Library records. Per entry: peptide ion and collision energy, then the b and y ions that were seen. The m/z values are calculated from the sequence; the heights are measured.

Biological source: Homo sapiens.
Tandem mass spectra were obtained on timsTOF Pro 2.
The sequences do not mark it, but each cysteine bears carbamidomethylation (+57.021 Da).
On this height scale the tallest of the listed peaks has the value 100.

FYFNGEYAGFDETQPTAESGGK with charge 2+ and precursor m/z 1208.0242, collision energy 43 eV
311.139	100	b2
477.230	29	y5
548.267	77	y6
629.272	38	b5
746.368	34	y8
758.314	34	b6
921.378	36	b7
992.415	43	b8
1049.436	39	b9
1104.517	38	y11
1311.532	17	b11
1423.634	30	y14
1440.574	8	b12
1494.671	32	y15
1541.622	42	b13

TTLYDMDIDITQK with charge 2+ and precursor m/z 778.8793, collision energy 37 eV
203.103	55	b2
376.219	48	y3
489.303	48	y4
594.277	41	b5
604.330	53	y5
717.414	28	y6
832.441	100	y7
963.482	33	y8
1078.509	48	y9
1241.572	36	y10
1354.656	44	y11

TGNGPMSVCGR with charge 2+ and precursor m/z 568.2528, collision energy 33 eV
392.171	55	y3
427.194	38	b5
491.239	21	y4
578.271	100	y5
709.312	40	y6
806.365	18	y7
863.386	19	y8
961.387	17	b10

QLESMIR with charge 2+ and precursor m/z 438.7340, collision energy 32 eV
288.203	100	y2
419.243	100	y3
506.276	57	y4
635.318	33	y5
748.402	63	y6

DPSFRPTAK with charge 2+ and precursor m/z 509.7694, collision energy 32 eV
218.150	45	y2
300.119	62	b3
416.250	46	y4
572.352	44	y5
719.420	100	y6
806.452	85	y7
872.426	8	b8
903.505	46	y8

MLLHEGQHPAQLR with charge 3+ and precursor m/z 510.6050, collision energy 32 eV
416.262	18	y3
487.299	24	y4
518.270	37	y9 2+
584.352	100	y5
586.800	16	y10 2+
621.806	22	b11 2+
624.317	8	b5
643.342	9	y11 2+
678.348	39	b12 2+
699.884	25	y12 2+
721.410	17	y6
809.397	20	b7
849.469	16	y7
906.490	20	y8
1035.533	22	y9
1172.592	27	y10

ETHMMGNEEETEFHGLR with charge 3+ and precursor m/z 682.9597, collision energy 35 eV
231.098	48	b2
345.224	52	y3
368.156	73	b3
430.225	42	y7 2+
465.676	79	b8 2+
482.283	18	y4
499.197	45	b4
530.197	100	b9 2+
559.267	54	y9 2+
629.352	44	y5
630.237	31	b5
687.259	71	b6
758.394	57	y6
774.841	45	y13 2+
783.298	32	b13 2+
801.302	7	b7
840.361	67	y14 2+
859.442	38	y7
930.344	25	b8
988.485	33	y8
1059.387	23	b9
1117.527	30	y9
1417.634	27	y12